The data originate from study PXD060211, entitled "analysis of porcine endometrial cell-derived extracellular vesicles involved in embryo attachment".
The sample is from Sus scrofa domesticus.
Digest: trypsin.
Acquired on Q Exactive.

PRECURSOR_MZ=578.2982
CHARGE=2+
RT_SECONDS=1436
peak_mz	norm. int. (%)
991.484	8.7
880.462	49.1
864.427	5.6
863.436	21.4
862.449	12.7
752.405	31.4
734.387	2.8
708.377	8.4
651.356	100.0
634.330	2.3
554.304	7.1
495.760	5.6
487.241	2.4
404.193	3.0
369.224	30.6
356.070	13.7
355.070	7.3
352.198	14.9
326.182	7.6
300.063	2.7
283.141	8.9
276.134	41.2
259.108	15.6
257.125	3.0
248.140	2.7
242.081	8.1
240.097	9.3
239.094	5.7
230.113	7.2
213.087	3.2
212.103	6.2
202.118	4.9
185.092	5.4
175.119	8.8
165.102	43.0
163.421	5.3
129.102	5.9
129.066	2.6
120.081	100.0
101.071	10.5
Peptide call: FQQTPGQPPR
Assignment confidence: secure
Mods: none
Formula: C51H78N16O15
Calculated mass: 1154.5833 Da
Precursor error: -1.2 ppm
Matched intensity: 78%
Backbone bonds with an ion: 6 of 9
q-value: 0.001
Cleavage: one end was not made by the enzyme
Order taken from the database: F1-Q2, G6-Q7
Peak identities: 101.071 -> imm Q | 120.081 -> imm F | 175.119 -> y1 | 202.118 -> QT-CO internal | 212.103 -> QT-H2O internal | 230.113 -> QT internal | 248.140 -> a2 | 257.125 -> QQ internal | 259.108 -> b2-NH3 | 276.134 -> b2 | 283.141 -> PGQ internal | 326.182 -> y6 2+ | 352.198 -> y3-NH3 | 369.224 -> y3 | 404.193 -> b3 | 495.760 -> y9-H2O 2+ | 554.304 -> y5 | 634.330 -> y6-NH3 | 651.356 -> y6 | 734.387 -> y7-H2O | 752.405 -> y7 | 862.449 -> y8-H2O | 863.436 -> y8-NH3 | 880.462 -> y8